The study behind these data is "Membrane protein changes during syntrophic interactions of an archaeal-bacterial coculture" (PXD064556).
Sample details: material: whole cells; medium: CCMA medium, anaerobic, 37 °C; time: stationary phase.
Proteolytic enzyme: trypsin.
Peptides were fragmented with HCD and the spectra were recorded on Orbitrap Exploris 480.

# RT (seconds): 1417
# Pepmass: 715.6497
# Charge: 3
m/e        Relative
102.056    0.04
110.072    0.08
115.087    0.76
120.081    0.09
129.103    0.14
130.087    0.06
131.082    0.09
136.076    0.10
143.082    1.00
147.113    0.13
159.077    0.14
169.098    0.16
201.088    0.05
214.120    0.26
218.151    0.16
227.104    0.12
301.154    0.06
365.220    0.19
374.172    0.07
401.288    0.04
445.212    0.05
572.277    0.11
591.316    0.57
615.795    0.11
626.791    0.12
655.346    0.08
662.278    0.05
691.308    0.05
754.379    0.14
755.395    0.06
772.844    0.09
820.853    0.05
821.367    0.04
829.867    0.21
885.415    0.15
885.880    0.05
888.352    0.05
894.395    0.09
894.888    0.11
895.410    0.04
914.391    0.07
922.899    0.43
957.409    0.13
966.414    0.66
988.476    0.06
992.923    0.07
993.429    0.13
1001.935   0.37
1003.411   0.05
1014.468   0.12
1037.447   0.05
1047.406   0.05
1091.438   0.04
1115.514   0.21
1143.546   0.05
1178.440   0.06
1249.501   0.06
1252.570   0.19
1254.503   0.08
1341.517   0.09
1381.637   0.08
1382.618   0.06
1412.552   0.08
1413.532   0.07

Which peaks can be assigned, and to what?
ion	m/z
y1	147.113
y2	218.151
y3	365.220
y5	591.316
y6	754.379
y7	885.415
y8	1014.468
y9	1115.514
y10	1252.570
y10++	626.791
y11++	691.308
y12++	772.844
y13++	829.867
y14++	894.395
y15++	922.899
y16++	966.414
y17++	1001.935
y18++	1037.447
b2	143.082
b3	214.120
b4	301.154
y1-H2O	129.103
y1-NH3	130.087
y13-H2O++	820.853
y14-NH3++	885.880
y15-NH3++	914.391
y16-H2O++	957.409
y17-H2O++	992.923
a2	115.087
int AS-CO	131.082
int AS	159.077
int PE	227.104
int PEF	374.172
int PEFA	445.212
imm. E	102.056
imm. H	110.072
imm. F	120.081
imm. Y	136.076
y17-H2O++ isotope	993.429

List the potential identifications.
AAASGENYEHTEMYPEFAK
Probability: 0.99
Lower-ranked matches: none close